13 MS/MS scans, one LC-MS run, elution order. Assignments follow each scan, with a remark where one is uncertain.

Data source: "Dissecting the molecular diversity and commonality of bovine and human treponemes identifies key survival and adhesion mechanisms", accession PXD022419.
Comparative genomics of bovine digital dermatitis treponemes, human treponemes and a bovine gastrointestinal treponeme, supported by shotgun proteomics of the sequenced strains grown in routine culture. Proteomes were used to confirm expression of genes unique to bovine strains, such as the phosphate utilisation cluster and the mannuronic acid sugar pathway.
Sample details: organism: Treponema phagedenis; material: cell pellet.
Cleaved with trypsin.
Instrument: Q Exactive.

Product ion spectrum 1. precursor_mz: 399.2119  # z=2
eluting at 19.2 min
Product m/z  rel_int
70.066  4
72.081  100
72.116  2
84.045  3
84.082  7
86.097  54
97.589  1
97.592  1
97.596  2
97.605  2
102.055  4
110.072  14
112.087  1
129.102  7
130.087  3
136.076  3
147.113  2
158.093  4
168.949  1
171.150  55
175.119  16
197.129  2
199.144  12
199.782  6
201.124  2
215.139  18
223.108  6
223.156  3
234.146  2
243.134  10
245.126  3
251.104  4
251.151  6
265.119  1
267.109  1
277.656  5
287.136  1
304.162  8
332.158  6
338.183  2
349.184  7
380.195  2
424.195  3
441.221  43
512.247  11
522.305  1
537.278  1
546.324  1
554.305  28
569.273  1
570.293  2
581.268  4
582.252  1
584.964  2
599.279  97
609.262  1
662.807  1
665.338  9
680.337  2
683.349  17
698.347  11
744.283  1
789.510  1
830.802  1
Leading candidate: VVSYSSR (prob. 0.99)
Modified residues: none; Measured neutral mass: 796.409 Da
Fragment annotation: y_1 = 175.12 | y_3 = 349.18 | y_4 = 512.25 | y_5 = 599.28 | y_6 = 698.35 | b_2 = 199.14 | y_1-NH3 = 158.09 | y_2-NH3 = 245.13 | y_3-NH3 = 332.16 | y_5-H2O = 581.27 | y_5-NH3 = 582.25 | y_6-H2O = 680.34 | a_2 = 171.15 | int(SY-CO) = 223.11 | int(SY) = 251.10 | imm(V) = 72.08 | imm(R-NH3) = 112.09 | imm(Y) = 136.08

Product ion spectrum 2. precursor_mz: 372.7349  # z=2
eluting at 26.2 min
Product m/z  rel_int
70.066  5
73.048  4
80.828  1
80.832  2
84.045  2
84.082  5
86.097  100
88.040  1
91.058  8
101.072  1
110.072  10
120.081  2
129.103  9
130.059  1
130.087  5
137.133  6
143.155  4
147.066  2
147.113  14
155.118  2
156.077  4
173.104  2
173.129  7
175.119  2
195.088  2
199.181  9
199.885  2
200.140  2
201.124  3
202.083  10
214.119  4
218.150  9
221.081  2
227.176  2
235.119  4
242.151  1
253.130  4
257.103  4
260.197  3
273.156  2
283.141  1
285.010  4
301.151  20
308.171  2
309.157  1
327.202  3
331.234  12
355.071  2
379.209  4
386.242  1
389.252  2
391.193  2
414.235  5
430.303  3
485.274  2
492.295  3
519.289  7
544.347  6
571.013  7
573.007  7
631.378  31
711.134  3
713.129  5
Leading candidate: ISNVLAK (prob. 0.50) or ISNVIAK (prob. 0.50)
These differ only by I and L, which have the same mass.
Measured neutral mass: 743.455 Da
Fragment annotation, assuming the first: y_1 = 147.11 | y_2 = 218.15 | y_3 = 331.23 | y_4 = 430.30 | y_5 = 544.35 | y_6 = 631.38 | b_2 = 201.12 | b_4 = 414.24 | y_1-H2O = 129.10 | y_1-NH3 = 130.09 | y_2-H2O = 200.14 | a_2 = 173.13 | a_4 = 386.24 | int(SN) = 202.08 | int(NV) = 214.12 | int(SNV-H2O) = 283.14 | int(SNV) = 301.15 | int(NVL) = 327.20 | imm(K-NH3) = 84.08 | imm(L/I) = 86.10

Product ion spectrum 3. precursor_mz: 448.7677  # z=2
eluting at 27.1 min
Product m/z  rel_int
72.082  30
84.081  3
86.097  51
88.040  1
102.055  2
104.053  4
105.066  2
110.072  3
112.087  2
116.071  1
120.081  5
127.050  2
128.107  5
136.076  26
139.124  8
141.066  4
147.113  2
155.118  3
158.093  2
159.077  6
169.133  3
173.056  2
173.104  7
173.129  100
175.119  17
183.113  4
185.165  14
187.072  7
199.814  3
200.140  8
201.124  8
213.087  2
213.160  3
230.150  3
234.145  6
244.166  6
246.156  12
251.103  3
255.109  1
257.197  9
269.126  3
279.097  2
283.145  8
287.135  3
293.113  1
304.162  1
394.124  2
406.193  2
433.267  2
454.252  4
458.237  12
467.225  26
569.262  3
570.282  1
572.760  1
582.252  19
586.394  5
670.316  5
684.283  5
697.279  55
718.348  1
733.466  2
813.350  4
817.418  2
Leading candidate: YFLTKPK (prob. 0.95)
Modified residues: none; Measured neutral mass: 895.521 Da
Fragment annotation: y_1 = 147.11 | y_2 = 244.17 | y_5 = 586.39 | y_6 = 733.47 | a_2 = 283.15 | imm(K-NH3) = 84.08 | imm(L/I) = 86.10 | imm(F) = 120.08 | imm(Y) = 136.08

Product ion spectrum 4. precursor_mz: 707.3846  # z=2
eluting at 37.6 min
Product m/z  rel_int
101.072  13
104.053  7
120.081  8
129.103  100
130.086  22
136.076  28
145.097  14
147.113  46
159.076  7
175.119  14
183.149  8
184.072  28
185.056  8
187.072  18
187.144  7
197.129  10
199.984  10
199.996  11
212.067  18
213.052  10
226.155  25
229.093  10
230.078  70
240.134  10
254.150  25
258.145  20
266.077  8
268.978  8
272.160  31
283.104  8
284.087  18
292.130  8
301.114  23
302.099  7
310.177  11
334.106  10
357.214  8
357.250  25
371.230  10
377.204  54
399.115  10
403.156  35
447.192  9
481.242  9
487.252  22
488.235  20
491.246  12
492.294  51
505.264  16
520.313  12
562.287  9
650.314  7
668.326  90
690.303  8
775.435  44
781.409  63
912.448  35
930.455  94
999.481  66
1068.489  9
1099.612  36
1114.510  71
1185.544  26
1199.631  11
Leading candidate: ITGIVPAAEASQEK (prob. 0.90)
Modified residues: none; Measured neutral mass: 1412.755 Da
Fragment annotation: y_1 = 147.11 | y_4 = 491.25 | y_5 = 562.29 | y_9 = 930.46 | y_12 = 1199.63 | b_3 = 272.16 | y_1-H2O = 129.10 | y_1-NH3 = 130.09 | y_2-H2O = 258.15 | y_9-H2O = 912.45 | b_2-H2O = 197.13 | b_3-H2O = 254.15 | a_2 = 187.14 | int(PAA) = 240.13 | int(TGIV) = 371.23 | imm(Q) = 101.07

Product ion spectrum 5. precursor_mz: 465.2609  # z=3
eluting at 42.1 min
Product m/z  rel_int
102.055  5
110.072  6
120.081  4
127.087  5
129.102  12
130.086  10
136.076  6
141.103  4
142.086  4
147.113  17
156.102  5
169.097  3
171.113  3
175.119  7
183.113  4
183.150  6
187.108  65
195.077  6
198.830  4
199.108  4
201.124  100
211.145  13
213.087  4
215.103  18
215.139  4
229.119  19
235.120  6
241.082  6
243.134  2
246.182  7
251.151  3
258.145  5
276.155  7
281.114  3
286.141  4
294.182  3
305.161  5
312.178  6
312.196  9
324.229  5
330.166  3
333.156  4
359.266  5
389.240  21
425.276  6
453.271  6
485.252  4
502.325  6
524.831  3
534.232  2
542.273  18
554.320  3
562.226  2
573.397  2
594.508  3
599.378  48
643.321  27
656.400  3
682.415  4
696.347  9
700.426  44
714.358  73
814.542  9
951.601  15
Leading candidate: EESPHLQTLLVK (prob. 0.90)
Modified residues: none; Measured neutral mass: 1392.761 Da
Fragment annotation: y_1 = 147.11 | y_2 = 246.18 | y_3 = 359.27 | y_5 = 573.40 | y_7 = 814.54 | y_8 = 951.60 | y_9 2+ = 524.83 | y_1-H2O = 129.10 | y_1-NH3 = 130.09 | b_2-H2O = 241.08 | b_5-H2O = 562.23 | a_1 = 102.06 | imm(H) = 110.07
Probably co-isolated: DVATGYFR, charge 2, m/z 464.73; its peaks: y_1 = 175.12 | b_2 = 215.10 | b_3 = 286.14 | y_3 = 485.25 | y_4 = 542.27 | y_5 = 643.32 | y_6 = 714.36

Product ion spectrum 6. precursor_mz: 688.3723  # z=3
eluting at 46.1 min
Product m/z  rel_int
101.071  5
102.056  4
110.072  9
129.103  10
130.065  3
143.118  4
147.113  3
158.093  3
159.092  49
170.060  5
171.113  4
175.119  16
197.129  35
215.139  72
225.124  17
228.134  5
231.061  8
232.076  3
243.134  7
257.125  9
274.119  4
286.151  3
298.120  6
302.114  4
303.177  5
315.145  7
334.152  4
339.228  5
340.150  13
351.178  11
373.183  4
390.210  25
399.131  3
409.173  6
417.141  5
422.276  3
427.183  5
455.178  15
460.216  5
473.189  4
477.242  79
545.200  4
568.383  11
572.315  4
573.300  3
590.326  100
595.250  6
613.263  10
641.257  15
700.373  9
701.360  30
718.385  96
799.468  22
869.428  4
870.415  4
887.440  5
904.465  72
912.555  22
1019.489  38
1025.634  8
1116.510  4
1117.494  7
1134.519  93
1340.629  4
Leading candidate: IGGITDELDEHLTTPPVKK (prob. 0.60) or something unlisted (prob. 0.40)
Measured neutral mass: 2062.095 Da
Fragment annotation: y_1 = 147.11 | y_5 = 568.38 | b_2 = 171.11 | b_3 = 228.13 | y_1-H2O = 129.10 | a_2 = 143.12 | imm(E) = 102.06 | imm(H) = 110.07
Probably co-isolated: EIDDWQLSSQR, charge 2, m/z 688.83; its peaks: y_1 = 175.12 | b_2 = 243.13 | y_2 = 303.18 | y_3 = 390.21 | b_4 = 473.19 | y_4 = 477.24 | y_5 = 590.33 | y_6 = 718.39 | y_7 = 904.47 | y_8 = 1019.49 | y_9 = 1134.52

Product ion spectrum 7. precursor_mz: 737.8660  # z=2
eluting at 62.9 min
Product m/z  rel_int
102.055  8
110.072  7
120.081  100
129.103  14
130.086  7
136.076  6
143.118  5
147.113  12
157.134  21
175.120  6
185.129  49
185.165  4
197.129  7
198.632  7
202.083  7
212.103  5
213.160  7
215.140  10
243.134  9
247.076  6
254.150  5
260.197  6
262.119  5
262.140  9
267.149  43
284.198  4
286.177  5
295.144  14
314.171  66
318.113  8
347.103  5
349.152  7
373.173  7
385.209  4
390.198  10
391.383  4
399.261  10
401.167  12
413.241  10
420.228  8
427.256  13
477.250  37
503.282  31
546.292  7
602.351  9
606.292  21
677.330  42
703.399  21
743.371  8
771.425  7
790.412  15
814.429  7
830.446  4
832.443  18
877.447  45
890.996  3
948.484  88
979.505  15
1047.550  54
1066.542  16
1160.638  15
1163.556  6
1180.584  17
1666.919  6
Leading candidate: FFNSFETVLQDK (prob. 0.99)
Modified residues: none; Measured neutral mass: 1473.717 Da
Fragment annotation: y_1 = 147.11 | y_2 = 262.14 | y_3 = 390.20 | y_4 = 503.28 | y_5 = 602.35 | y_6 = 703.40 | y_7 = 832.44 | y_8 = 979.51 | y_9 = 1066.54 | y_10 = 1180.58 | b_2 = 295.14 | y_1-H2O = 129.10 | y_1-NH3 = 130.09 | y_3-NH3 = 373.17 | y_7-H2O = 814.43 | y_10-NH3 = 1163.56 | a_2 = 267.15 | int(FNS) = 349.15 | imm(E) = 102.06 | imm(F) = 120.08
Probably co-isolated: LAEIVASIAEGC(+57.02)LK, charge 2, m/z 737.41; its peaks: b_2 = 185.13 | y_2 = 260.20 | b_3 = 314.17 | y_3 = 420.23 | b_4 = 427.26 | y_4 = 477.25 | y_5 = 606.29 | y_6 = 677.33 | y_7 = 790.41 | y_8 = 877.45 | y_9 = 948.48 | y_10 = 1047.55 | y_11 = 1160.64

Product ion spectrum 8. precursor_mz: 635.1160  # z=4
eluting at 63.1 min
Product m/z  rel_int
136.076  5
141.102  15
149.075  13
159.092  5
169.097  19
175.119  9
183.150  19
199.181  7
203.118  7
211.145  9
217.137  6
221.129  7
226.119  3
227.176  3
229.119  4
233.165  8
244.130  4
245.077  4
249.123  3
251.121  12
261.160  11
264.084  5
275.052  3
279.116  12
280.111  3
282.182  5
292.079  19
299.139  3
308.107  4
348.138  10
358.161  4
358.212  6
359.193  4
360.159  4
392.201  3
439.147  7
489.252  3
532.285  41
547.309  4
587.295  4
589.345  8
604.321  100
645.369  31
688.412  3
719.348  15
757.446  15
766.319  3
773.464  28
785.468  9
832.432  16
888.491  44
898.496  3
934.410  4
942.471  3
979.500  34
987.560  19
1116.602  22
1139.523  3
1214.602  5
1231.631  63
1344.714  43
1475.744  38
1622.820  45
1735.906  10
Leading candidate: IIAGLLKPSSGSVQVC(+57.02)GIPLGLETK (prob. 0.60) or something unlisted (prob. 0.40)
Measured neutral mass: 2536.435 Da
Fragment annotation: y_5 = 547.31 | y_7 = 757.45 | b_2 = 227.18 | y_3-H2O = 359.19 | b_20-NH3 2+ = 987.56 | a_2 = 199.18
Probably co-isolated: MC(+57.02)FIDPFQGR, charge 2, m/z 635.79; its peaks: y_1 = 175.12 | b_2 = 292.08 | b_3 = 439.15 | y_5 = 604.32 | y_6 = 719.35 | y_7 = 832.43 | y_8 = 979.50 | y_9 = 1139.52

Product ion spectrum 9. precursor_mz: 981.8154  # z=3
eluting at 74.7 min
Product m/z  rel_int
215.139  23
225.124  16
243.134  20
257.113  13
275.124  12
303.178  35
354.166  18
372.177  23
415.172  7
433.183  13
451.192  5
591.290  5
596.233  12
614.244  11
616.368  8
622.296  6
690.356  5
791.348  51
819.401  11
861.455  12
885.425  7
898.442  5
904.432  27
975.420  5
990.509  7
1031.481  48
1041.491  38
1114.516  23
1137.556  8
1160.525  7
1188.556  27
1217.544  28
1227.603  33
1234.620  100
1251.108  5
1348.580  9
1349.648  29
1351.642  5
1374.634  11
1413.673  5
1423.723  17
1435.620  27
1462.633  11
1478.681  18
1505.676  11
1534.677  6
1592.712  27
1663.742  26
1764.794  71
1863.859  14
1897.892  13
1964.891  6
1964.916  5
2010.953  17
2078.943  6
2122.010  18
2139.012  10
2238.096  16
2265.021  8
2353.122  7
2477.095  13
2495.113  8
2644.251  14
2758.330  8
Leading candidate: SVLGSFDVQIESEEPFGDRDLAYEIK (prob. 0.90)
Modified residues: none; Measured neutral mass: 2942.424 Da
Fragment annotation: y_12 = 1423.72 | y_16 = 1897.89 | y_17 = 2010.95 | y_18 = 2139.01 | y_19 = 2238.10 | y_20 = 2353.12 | y_23 = 2644.25 | y_8-NH3 = 990.51 | y_18-NH3 = 2122.01 | b_13-NH3 = 1374.63

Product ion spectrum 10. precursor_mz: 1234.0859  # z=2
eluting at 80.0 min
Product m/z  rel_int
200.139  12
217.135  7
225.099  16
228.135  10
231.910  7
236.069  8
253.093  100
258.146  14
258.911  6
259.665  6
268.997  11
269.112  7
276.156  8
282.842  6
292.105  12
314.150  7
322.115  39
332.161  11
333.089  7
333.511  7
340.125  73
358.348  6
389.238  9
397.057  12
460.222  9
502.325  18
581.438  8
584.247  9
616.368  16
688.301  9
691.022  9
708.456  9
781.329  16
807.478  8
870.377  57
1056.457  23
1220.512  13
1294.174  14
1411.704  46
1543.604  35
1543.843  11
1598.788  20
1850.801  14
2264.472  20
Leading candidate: DHSPFSQAWYENEFINLIEK (prob. 0.90)
Modified residues: none; Measured neutral mass: 2466.157 Da
Fragment annotation: y_2 = 276.16 | y_3 = 389.24 | y_4 = 502.33 | y_5 = 616.37 | y_11 = 1411.70 | b_2 = 253.09 | b_3 = 340.13 | b_5 = 584.25 | b_8 = 870.38 | b_9 = 1056.46 | y_2-H2O = 258.15 | b_3-H2O = 322.12 | b_7-H2O = 781.33 | a_2 = 225.10 | int(IN-CO) = 200.14 | int(IN) = 228.14 | int(SPF-H2O) = 314.15 | int(SPF) = 332.16 | int(PFSQ) = 460.22

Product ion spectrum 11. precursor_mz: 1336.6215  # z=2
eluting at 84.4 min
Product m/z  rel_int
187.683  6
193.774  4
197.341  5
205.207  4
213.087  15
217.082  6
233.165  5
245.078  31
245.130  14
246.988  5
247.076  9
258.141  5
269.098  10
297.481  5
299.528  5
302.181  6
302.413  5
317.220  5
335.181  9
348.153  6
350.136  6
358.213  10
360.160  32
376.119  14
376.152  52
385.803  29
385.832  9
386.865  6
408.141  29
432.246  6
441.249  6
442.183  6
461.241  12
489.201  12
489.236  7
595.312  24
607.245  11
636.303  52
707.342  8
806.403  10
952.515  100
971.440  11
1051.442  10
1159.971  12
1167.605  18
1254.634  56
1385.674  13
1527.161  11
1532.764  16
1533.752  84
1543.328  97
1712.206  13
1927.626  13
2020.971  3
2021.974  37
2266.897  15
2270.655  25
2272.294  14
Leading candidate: LMDEYPDYLFMSSQPFLYDAVK (prob. 0.99)
Modified residues: none; Measured neutral mass: 2671.228 Da
Fragment annotation: y_3 = 317.22 | y_4 = 432.25 | y_5 = 595.31 | y_8 = 952.52 | y_10 = 1167.61 | y_11 = 1254.63 | y_12 = 1385.67 | y_13 = 1532.76 | y_17 = 2020.97 | b_2 = 245.13 | b_3 = 360.16 | b_4 = 489.20 | int(YDA) = 350.14 | int(PFL) = 358.21 | int(MDE) = 376.12 | int(YPD) = 376.15 | int(DEY) = 408.14 | int(PDYL) = 489.24 | int(PDYLF) = 636.30 | int(PFLYDA) = 707.34

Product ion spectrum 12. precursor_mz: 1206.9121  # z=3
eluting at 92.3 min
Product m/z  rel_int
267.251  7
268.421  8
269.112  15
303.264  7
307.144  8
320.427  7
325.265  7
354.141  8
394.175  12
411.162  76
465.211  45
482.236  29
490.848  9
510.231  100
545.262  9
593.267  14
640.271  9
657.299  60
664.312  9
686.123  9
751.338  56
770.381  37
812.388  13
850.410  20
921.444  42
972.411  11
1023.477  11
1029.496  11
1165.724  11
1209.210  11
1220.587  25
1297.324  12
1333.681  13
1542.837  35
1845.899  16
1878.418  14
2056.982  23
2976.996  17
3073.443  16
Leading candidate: (-17.03)-QGANGVFIFSDC(+57.02)AVIPNPSAEQLADIAVSAAQSC(+57.02)K (prob. 0.90)
Modified residues: cyclisation to pyroglutamate on the N-terminus, carbamidomethylation on C12 and carbamidomethylation on C34; Measured neutral mass: 3617.714 Da
Fragment annotation: y_2 = 307.14 | y_3 = 394.18 | y_5 = 593.27 | y_6 = 664.31 | y_7 = 751.34 | y_8 = 850.41 | y_9 = 921.44 | y_12 = 1220.59 | y_13 = 1333.68 | y_18 = 1845.90 | y_20 = 2056.98 | b_4 = 354.14 | b_5 = 411.16 | b_6 = 510.23 | b_7 = 657.30 | b_8 = 770.38 | b_7-NH3 = 640.27 | a_6 = 482.24

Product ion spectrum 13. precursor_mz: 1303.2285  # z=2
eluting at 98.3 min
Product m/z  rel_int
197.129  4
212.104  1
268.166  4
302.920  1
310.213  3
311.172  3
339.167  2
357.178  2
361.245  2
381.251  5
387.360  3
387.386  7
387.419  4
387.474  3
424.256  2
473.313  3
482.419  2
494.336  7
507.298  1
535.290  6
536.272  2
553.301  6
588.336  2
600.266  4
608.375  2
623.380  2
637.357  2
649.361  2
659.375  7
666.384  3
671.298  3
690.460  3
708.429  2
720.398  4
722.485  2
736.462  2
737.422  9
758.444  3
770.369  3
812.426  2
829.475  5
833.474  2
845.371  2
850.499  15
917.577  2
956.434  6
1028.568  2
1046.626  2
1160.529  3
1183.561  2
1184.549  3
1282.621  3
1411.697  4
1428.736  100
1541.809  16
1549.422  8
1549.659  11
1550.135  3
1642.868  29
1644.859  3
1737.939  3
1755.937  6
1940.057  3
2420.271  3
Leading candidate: ELNPVIALLTLPSSEAQAVADNIVK (prob. 0.99)
Modified residues: none; Measured neutral mass: 2604.442 Da
Fragment annotation: y_4 = 473.31 | y_5 = 588.34 | y_6 = 659.38 | y_7 = 758.44 | y_8 = 829.48 | y_10 = 1028.57 | y_14 = 1428.74 | y_15 = 1541.81 | y_16 = 1642.87 | y_17 = 1755.94 | y_19 = 1940.06 | b_3 = 357.18 | b_5 = 553.30 | b_6 = 666.38 | b_7 = 737.42 | b_8 = 850.50 | y_14-NH3 = 1411.70 | y_17-H2O = 1737.94 | b_3-H2O = 339.17 | b_5-H2O = 535.29 | b_5-NH3 = 536.27 | b_6-NH3 = 649.36 | b_7-NH3 = 720.40 | b_8-NH3 = 833.47 | b_10-H2O = 1046.63 | int(PV) = 197.13 | int(NP) = 212.10 | int(PVI) = 310.21 | int(NPV) = 311.17 | int(PVIA) = 381.25 | int(LNPV) = 424.26 | int(PVIAL) = 494.34 | int(PSSEAQ) = 600.27